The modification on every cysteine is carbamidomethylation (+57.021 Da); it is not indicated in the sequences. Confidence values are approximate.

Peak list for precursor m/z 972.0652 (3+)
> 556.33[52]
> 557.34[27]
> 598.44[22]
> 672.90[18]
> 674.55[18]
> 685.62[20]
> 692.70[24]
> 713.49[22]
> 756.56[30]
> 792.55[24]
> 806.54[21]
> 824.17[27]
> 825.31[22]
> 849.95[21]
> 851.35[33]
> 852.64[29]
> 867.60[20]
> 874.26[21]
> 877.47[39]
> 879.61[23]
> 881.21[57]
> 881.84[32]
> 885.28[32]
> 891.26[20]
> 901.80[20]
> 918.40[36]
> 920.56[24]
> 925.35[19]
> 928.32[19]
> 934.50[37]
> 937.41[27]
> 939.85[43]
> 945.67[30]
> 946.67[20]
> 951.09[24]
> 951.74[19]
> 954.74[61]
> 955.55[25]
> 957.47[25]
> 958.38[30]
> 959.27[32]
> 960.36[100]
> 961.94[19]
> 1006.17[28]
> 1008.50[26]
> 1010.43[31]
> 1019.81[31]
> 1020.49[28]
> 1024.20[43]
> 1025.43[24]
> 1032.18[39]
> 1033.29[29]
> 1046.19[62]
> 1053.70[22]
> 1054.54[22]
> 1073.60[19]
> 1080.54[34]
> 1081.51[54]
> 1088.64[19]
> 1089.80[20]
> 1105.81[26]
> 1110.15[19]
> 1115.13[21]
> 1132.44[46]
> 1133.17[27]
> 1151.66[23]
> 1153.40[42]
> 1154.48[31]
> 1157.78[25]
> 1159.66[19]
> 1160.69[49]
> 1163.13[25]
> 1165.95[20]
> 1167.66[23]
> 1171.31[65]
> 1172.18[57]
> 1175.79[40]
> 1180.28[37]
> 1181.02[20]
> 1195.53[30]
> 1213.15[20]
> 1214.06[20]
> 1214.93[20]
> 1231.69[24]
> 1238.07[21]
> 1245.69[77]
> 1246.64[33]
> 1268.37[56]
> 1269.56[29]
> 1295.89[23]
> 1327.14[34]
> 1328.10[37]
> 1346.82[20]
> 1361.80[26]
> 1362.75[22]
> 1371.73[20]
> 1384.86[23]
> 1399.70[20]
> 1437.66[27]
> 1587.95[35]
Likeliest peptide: CQEEGCLFEDPEFDAEDSSIFFSR 0.90
Modifications: only the fixed ones
Molecular formula: C125H176N30O47S2
Theoretical neutral mass: 2913.1746 Da
Precursor error: -0.3 ppm
Matched intensity: 18%
Neutral mass: 2913.174 Da
Order not fixed by the main ion series: C1-L7, P11-E16, D17-S18, S19-I20, S23-R24
Fragment ions:
556.33 y4
756.56 y6
824.17 y14(2+)
877.47 b7
881.21 y15(2+)
958.38 y8
1019.81 y17(2+)
1024.20 b8
1153.40 b9
1154.48 b9 13C
1180.28 b20(2+)
1268.37 b10
1269.56 b10 13C
1327.14 b22(2+)

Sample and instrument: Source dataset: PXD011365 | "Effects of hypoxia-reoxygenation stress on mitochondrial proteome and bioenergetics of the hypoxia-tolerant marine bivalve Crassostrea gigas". The sample was prepared from Magallana gigas. Sample details: material: gill mitochondria; extract: phosphoprotein-enriched mitochondrial proteins. For digestion, trypsin was used. Expect fragment mass errors of up to 0.5 m/z.